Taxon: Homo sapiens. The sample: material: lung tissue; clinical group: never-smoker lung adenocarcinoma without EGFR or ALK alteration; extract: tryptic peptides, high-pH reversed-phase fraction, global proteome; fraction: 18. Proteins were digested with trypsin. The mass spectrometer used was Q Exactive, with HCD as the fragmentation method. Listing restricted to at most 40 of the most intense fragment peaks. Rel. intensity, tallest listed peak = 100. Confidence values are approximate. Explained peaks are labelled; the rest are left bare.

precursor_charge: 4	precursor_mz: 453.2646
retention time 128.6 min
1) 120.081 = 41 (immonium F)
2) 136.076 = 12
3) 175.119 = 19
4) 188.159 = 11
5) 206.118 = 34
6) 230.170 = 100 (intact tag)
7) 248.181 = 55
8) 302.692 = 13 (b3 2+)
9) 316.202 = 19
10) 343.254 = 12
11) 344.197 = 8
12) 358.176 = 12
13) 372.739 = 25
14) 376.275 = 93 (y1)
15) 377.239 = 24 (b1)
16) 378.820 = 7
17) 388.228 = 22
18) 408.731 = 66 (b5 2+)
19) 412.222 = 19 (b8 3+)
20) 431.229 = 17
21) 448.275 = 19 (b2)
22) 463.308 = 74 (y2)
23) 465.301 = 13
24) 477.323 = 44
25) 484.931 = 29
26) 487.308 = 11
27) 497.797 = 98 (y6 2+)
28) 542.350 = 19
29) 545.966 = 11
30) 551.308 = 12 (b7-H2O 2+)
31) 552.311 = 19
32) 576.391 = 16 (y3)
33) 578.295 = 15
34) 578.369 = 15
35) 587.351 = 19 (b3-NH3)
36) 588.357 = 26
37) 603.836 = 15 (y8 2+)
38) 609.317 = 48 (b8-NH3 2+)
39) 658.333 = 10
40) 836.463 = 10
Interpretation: (+229.16)-FARPDFRDISK(+229.16) (0.99)
Mods: a TMT 6/10/11-plex tag on the N-terminus and a TMT 6/10/11-plex tag on K11 | Formula: C77[13C]8H134N20[15N]2O21 | Theoretical neutral mass: 1809.0303 Da | Error: -0.6 ppm | Share of listed intensity explained: 58% | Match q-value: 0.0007 | Organism: Homo sapiens | Neutral mass: 1809.029 Da | Order not shown by the fragments: P4-D5, F6-D8